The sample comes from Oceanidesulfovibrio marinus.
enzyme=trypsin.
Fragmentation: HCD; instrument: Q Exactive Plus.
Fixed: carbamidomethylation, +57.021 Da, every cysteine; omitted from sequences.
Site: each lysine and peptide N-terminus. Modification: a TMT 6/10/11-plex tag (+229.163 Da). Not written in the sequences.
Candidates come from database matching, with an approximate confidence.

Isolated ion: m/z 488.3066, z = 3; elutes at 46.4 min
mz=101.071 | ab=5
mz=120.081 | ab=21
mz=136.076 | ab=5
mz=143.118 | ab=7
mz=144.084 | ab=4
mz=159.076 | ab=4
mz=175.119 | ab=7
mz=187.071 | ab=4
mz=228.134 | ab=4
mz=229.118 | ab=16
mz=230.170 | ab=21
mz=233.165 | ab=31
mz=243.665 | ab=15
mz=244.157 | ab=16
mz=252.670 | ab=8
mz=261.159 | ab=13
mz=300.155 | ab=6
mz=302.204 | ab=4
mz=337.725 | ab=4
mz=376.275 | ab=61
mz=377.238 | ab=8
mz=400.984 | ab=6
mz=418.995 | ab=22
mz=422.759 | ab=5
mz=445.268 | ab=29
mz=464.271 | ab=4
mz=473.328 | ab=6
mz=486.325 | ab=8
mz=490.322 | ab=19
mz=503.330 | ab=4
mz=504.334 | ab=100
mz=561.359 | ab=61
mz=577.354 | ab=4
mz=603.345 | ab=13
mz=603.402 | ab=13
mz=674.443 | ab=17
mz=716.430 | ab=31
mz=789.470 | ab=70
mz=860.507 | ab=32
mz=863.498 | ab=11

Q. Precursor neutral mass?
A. The m/z less the proton mass (1.00728), all multiplied by 3, is 1461.898 Da.

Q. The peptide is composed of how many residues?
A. Residues: 9.

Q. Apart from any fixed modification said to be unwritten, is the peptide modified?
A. No modifications to list.

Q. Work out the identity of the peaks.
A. imm Q 101.071, imm F 120.081, DA-CO internal 159.076, DA internal 187.071, VQ internal 228.134, ID internal 229.118, intact tag 230.170, y2-NH3 2+ 244.157, y2 2+ 252.670, AID internal 300.155, y3 2+ 302.204, y4 2+ 337.725, y1 376.275, b1 377.238, y2-H2O 486.325, b2 490.322, y2 504.334, b3 561.359, y3 603.402, b4 674.443, b5 789.470, b6 860.507

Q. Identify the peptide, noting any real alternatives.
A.
  FLAIDAVQK, almost certain, 99%

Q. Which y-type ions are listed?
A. y1, y2, y3 and y4.

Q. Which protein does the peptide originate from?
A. Transketolase (tkt, A0A6P1ZK50), residues 16 to 24.

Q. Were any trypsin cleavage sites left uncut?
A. None present.